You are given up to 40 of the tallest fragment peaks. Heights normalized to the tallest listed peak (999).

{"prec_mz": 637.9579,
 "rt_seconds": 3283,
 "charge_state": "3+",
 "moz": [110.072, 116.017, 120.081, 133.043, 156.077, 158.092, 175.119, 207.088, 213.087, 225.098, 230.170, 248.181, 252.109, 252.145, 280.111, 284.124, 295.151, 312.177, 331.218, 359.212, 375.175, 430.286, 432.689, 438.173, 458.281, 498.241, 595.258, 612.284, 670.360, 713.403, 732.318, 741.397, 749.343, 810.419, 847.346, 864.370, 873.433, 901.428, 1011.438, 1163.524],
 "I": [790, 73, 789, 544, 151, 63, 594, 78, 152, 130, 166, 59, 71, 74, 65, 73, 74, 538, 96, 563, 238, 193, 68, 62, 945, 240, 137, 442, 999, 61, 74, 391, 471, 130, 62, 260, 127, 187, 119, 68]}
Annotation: 175.119 = y1 | 312.177 = y2 | 498.241 = y4 | 612.284 = y5 | 749.343 = y6 | 375.175 = y6^2+ | 864.370 = y7 | 432.689 = y7^2+ | 1011.438 = y8 | 359.212 = b1 | 458.281 = b2 | 670.360 = b4 | 741.397 = b5 | 901.428 = b6 | 1163.524 = b8 | 158.092 = y1-NH3 | 295.151 = y2-NH3 | 595.258 = y5-NH3 | 732.318 = y6-NH3 | 847.346 = y7-NH3 | 331.218 = a1 | 430.286 = a2 | 713.403 = a5 | 873.433 = a6 | 213.087 = int PD | 252.109 = int HN | 284.124 = int PDA | 438.173 = int HNGE | 110.072 = H immonium | 120.081 = F immonium | 133.043 = C(cam) immonium | 230.170 = tag ion
Suggested sequence: [TMT6plex]-EVPDAC[Carbamidomethyl]FN[Deamidated]HNGEHR, confident, 99%
PTMs: a TMT 6/10/11-plex tag on the N-terminus, carbamidomethylation on C6 and deamidation on N8 | Calculated monoisotopic mass: 1910.8532 Da | Matched intensity: 93% | Bonds covered: 11 of 13 | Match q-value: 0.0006 | Source protein: Thrombospondin-1 (Thbs1, P35441) | Location: 594-607 | Stretches of unproven order: P3-D4, G11-E12

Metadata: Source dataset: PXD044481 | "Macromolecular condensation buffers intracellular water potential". The specimen is from Mus musculus. Conditions of this sample: material: primary lung fibroblasts; tmt channels: control, hypoosmotic, hyperosmotic, low temperature, high temperature (duplicates) mixed in one run. Enzymatic digestion was performed using trypsin. Fragmentation: HCD; instrument: Q Exactive.